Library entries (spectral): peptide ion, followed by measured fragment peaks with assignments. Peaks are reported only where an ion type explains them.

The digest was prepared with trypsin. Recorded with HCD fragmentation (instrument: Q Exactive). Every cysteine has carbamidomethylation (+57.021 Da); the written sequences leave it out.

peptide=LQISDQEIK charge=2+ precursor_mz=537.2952
84.045 : 59 [immonium E-H2O];
84.081 : 138 [immonium K-NH3];
86.097 : 1000 [immonium L/I];
101.071 : 101 [immonium Q];
102.055 : 70 [immonium E];
129.102 : 288 [y1-H2O];
130.086 : 67 [y1-NH3];
147.113 : 154 [y1];
173.128 : 57 [int IS-CO];
201.124 : 50 [int IS];
214.155 : 49 [a2];
225.123 : 115 [b2-NH3];
242.150 : 431 [b2];
260.196 : 48 [y2];
471.747 : 103 [y8-H2O^2];
719.353 : 172 [y6];
832.439 : 388 [y7];
943.467 : 50 [y8-NH3]
ID confidence: high

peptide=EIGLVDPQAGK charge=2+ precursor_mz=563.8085
84.045 : 90 [immonium E-H2O];
84.081 : 301 [immonium K-NH3];
86.097 : 858 [immonium L/I];
101.071 : 81 [immonium Q];
102.055 : 80 [a1];
129.102 : 383 [y1-H2O];
143.118 : 264 [int IG-CO];
171.112 : 143 [int IG];
215.139 : 975 [a2];
225.123 : 199 [b2-H2O];
243.133 : 105 [b2];
275.173 : 129 [y3];
282.145 : 94 [b3-H2O];
300.155 : 158 [b3];
395.230 : 168 [b4-H2O];
500.283 : 1000 [y5];
615.309 : 428 [y6];
714.378 : 549 [y7];
884.483 : 551 [y9]
ID confidence: high